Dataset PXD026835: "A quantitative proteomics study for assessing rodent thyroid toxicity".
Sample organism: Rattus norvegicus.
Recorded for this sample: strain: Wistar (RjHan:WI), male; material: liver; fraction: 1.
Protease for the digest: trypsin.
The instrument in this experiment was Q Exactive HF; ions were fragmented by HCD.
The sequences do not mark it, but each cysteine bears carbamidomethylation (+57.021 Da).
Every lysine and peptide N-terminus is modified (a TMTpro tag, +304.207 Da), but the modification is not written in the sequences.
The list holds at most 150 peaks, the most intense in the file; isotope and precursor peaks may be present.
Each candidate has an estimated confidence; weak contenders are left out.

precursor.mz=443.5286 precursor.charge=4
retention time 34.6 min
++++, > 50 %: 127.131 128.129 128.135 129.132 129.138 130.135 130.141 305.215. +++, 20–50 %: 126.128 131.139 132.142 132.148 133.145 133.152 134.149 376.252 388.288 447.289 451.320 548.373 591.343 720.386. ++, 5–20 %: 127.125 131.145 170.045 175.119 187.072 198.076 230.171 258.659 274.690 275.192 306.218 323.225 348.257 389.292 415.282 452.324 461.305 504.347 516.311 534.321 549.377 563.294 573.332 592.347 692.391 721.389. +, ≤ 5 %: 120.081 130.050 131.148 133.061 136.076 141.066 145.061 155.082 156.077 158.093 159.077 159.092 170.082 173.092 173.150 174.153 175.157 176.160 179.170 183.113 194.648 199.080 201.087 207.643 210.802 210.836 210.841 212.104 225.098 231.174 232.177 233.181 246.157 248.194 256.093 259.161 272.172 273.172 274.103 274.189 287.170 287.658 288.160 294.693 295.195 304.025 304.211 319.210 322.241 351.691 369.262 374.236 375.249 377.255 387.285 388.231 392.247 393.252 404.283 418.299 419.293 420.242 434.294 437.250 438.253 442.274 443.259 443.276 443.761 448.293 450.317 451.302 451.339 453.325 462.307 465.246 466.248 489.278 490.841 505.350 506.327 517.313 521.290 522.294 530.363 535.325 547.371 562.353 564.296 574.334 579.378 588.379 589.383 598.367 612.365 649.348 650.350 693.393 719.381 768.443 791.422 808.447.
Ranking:
1) AASGEAKPK: almost certain, 99%
Precursor error: +1.8 ppm; Explained intensity: 81%; Bond coverage: 8 of 8; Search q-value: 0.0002
Identified fragments:
reporter ion	126.128
reporter ion	127.125
reporter ion	127.131
reporter ion	128.129
reporter ion	128.135
reporter ion	129.132
reporter ion	129.138
reporter ion	130.135
reporter ion	130.141
reporter ion	131.139
reporter ion	131.145
reporter ion	131.148
reporter ion	132.142
reporter ion	132.148
reporter ion	133.145
reporter ion	133.152
reporter ion	134.149
internal-AS-H2O	141.066
internal-SG	145.061
internal-AS	159.077
internal-EA-CO	173.092
internal-GE	187.072
internal-EA	201.087
internal-SGE-H2O	256.093
internal-SGE	274.103
y2²⁺	274.690
y2²⁺ isotope	275.192
intact tag	305.215
intact tag isotope	306.218
a1	348.257
b1	376.252
b1 isotope	377.255
a2	419.293
y1-NH3	434.294
b2	447.289
b2 isotope	448.293
y1	451.320
y1 isotope	452.324
y1 2nd isotope	453.325
y3²⁺	490.841
internal-AK	504.347
internal-AK isotope	505.350
a3	506.327
b3-H2O	516.311
b3-H2O isotope	517.313
y2-H2O	530.363
b3	534.321
b3 isotope	535.325
y2	548.373
y2 isotope	549.377
b4-H2O	573.332
b4-H2O isotope	574.334
b4	591.343
b4 isotope	592.347
b7²⁺	612.365
a5	692.391
a5 isotope	693.393
b5	720.386
b5 isotope	721.389
b6	791.422